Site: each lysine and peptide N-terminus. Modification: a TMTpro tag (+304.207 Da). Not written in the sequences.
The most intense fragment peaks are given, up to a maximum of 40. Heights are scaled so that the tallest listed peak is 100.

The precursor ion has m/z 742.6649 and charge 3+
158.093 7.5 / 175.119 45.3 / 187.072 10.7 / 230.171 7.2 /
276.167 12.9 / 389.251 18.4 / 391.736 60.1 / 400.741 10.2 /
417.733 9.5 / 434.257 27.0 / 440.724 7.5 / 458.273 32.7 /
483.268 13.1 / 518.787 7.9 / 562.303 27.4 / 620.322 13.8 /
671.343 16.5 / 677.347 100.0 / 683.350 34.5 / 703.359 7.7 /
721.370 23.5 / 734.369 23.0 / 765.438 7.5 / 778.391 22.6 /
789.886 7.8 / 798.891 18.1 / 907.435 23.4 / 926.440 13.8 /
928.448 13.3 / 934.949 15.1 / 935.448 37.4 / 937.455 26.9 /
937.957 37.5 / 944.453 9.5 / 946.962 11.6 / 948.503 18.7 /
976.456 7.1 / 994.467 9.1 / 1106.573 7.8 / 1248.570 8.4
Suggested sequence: EEGTGESAGGS(ph)PARS(ph)LTR
Assignment confidence: fairly confident
PTMs: phosphorylation on S11 and phosphorylation on S15; Calculated mass: 2224.9687 Da; Precursor error: +1.9 ppm; Explained intensity: 42%; Source protein: Syntaphilin (Snph, Q80U23); Residues: 194-211; Taxon: Mus musculus; Measured neutral mass: 2224.973 Da
Assigned peaks: y1 (175.119); y2 (276.167); y3 (389.251); y7(2+) (440.724); b1 (434.257); b3 (620.322); b4 (721.370); b5 (778.391); b6 (907.435); b7 (994.467); y1-17 (158.093); y4-98 (458.273); y7-98(2+) (391.736); b4-18 (703.359); b7-18 (976.456); b11-98 (1248.570); int EG (187.072)

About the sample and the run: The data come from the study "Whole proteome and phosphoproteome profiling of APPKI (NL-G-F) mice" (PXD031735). The sample comes from Mus musculus. Brains lysed, digested, labeled with 16 TMT tags and pooled; basic pH RP fractionation, 95% phosphopeptide enrichment and 5% whole proteome; nano-LC 2.5 h (proteome) or 4 h (phospho) gradient on Q Exactive HF. Sample conditions: material: brain. Proteins were cut into peptides with trypsin. Fragment spectra were generated by HCD and measured on Q Exactive HF.